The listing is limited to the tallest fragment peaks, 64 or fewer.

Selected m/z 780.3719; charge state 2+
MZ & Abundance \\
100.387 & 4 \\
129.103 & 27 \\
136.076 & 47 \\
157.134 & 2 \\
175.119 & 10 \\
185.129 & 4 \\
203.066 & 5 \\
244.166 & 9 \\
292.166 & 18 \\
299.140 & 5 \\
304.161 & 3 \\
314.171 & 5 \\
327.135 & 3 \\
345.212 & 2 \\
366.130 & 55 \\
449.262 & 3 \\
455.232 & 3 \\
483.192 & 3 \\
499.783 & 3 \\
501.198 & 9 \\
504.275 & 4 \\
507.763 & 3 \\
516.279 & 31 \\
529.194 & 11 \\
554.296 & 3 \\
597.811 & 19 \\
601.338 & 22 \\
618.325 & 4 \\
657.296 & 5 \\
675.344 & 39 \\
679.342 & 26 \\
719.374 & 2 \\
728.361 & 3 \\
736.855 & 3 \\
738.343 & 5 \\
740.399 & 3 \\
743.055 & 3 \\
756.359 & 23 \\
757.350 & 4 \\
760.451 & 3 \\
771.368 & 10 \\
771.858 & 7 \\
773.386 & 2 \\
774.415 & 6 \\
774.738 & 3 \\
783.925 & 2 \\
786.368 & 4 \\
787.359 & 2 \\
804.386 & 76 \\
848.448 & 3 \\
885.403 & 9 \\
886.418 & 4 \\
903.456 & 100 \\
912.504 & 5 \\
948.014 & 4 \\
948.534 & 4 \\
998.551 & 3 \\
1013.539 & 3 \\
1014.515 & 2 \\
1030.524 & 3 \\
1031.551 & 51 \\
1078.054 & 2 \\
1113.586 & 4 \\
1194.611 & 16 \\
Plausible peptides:
- SDYYKVEGNTVER: firm, 99%
Modifications: none | Elemental formula: C67H102N18O25 | Calculated mass: 1558.7264 Da | Precursor mass error: +1.9 ppm | Explained intensity: 80% | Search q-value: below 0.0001 | Protein match: Small ribosomal subunit protein eS31 (rps27ae, Q6M029) | Location: 14-26 | Residues whose order the peaks leave open: T10-V11
Peaks accounted for: y8 = 903.456, y7 = 804.386, b3 = 366.130, y9 = 1031.551, imm Y = 136.076, y6 = 675.344, y9++ = 516.279, y11++ = 679.342, b6 = 756.359, y10++ = 597.811, int. YK = 292.166, y10 = 1194.611, b4 = 529.194, y1 = 175.119, prec-H2O++ = 771.368, b7 = 885.403, a4 = 501.198, prec-NH3++ = 771.858, b6-H2O = 738.343, int. YY-CO = 299.140, b2 = 203.066, y5 = 618.325, y4 = 504.275, a6 = 728.361, y2 = 304.161, int. YYK = 455.232, int. YY = 327.135, int. YYKV = 554.296, y9-NH3++ = 507.763, y12++ = 736.855, y9-H2O = 1013.539, y9-NH3 = 1014.515, y7-NH3 = 787.359
Probable co-eluting peptide: IAEMAKESPVAVDTHSTVKTPK, charge 3, m/z 780.42; its peaks: b2 = 185.129, y2 = 244.166, b3 = 314.171, y3 = 345.212, b7 = 773.386, y10 = 1113.586

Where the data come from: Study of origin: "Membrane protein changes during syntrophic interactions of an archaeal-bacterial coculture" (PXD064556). The study covers Nitratidesulfovibrio vulgaris str. Hildenborough and Methanococcus maripaludis S2. Digestion was done with trypsin. Acquisition details: instrument Orbitrap Exploris 480, fragmentation HCD.